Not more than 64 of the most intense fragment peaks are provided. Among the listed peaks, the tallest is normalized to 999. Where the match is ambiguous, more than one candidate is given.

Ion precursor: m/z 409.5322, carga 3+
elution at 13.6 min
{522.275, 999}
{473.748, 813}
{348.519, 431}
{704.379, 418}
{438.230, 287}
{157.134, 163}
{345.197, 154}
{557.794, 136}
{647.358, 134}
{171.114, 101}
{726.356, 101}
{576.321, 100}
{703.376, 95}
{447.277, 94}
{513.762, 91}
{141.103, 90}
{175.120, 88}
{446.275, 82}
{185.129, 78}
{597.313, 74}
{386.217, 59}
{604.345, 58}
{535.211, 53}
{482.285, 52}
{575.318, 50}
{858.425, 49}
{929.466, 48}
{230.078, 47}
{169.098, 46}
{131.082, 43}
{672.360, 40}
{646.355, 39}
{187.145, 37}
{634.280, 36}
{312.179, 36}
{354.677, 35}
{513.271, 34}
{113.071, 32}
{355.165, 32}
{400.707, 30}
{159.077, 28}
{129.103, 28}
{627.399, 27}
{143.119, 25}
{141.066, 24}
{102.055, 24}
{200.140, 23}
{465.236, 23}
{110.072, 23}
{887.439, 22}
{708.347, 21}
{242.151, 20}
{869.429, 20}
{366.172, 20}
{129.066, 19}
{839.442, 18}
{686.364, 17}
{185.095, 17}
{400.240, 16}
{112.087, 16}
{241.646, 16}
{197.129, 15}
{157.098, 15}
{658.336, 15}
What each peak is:
- 175.12: y1 +R
- 312.18: y2 +H
- 482.29: y4 +GL
- 241.65: y4++
- 597.31: y5 +D
- 726.36: y6 +E
- 839.44: y7 +I
- 159.08: b2 +GT
- 708.35: y6-H2O
- 354.68: y6-H2O++
- 355.17: y6-NH3++
- 141.07: b2-H2O
- 131.08: a2
- 102.06: Imm-E
- 110.07: Imm-H
- 112.09: Imm-R-NH3
What it could be:
  GTDNIEDGLHR (prob. 0.90)
PTMs: none; Formula: C49H79N17O20; Calculated monoisotopic mass: 1225.5687 Da; Bond coverage: 7 of 10; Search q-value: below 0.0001; Protein: Lipoprotein, putative (DVU_0583, Q72EJ5); Protein's organism: Nitratidesulfovibrio vulgaris; Measured neutral mass: 1225.575 Da; Residues the ladder does not order: G1-T2, D3-N4, G8-L9
Looks chimeric with: LGAEGLTR, charge 2, m/z 408.73; its peaks: b2 171.11, b3 242.15, y4 446.28, y5 575.32, y6 646.36, y7 703.38

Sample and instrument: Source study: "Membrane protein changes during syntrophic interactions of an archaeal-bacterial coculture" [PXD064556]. Species in the dataset: Nitratidesulfovibrio vulgaris str. Hildenborough and Methanococcus maripaludis S2. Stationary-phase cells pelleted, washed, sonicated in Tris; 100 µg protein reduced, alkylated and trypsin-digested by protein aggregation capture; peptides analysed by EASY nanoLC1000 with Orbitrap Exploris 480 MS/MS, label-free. The digestion used trypsin. Tandem mass spectra were obtained on Orbitrap Exploris 480 by means of HCD fragmentation.